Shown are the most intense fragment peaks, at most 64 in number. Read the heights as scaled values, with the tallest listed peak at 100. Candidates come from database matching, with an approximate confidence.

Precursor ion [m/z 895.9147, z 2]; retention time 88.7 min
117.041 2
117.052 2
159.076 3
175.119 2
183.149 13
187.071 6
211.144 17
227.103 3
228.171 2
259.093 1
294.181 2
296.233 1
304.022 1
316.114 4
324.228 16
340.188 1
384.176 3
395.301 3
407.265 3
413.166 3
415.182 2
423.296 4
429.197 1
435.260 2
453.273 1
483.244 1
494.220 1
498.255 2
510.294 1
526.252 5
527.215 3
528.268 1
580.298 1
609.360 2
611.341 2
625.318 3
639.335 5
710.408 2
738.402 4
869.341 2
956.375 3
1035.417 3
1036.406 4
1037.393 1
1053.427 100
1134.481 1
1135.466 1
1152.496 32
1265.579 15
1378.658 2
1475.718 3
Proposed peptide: GEEPIIVPSGSC[Carbamidomethyl]AGMMR
Chance of being right: 0.99
Other contenders: none
Elemental formula: C73H123N21O25S3 | Matched intensity: 88% | Cleavages seen: 10 of 16 | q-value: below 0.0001 | Protein: Cysteine-rich domain protein (HCBAA847_0306, A0AAI8QFF7) | Protein positions: 68-84 | Neutral mass: 1789.815 Da | Order taken from the database: G1-E2, G10-A13, G14-M16
Peak identities:
m/z 1053.427: y10
m/z 1152.496: y11
m/z 211.144: internal PI
m/z 324.228: internal PII
m/z 1265.579: y12
m/z 183.149: internal PI-CO
m/z 187.071: b2
m/z 639.335: b6
m/z 526.252: b5
m/z 316.114: b3
m/z 738.402: b7
m/z 423.296: internal PIIV
m/z 1036.406: y10-NH3
m/z 227.103: internal EP
m/z 413.166: b4
m/z 1475.718: y14
m/z 527.215: y10++
m/z 1035.417: y10-H2O
m/z 956.375: y9
m/z 159.076: a2
m/z 869.341: y8
m/z 498.255: a5
m/z 1378.658: y13
m/z 611.341: a6
m/z 710.408: a7
m/z 175.119: y1
m/z 259.093: internal EE
m/z 1135.466: y11-NH3
m/z 453.273: internal EPII
m/z 494.220: y4
m/z 340.188: internal EPI
m/z 1134.481: y11-H2O

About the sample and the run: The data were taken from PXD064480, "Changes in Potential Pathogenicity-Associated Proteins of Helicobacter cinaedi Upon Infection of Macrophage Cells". Sampled organism(s): Helicobacter cinaedi CCUG 18818 = ATCC BAA-847. The sample: strain: ATCC BAA-847. Enzyme used for proteolysis: trypsin. The spectra were recorded on Q Exactive HF.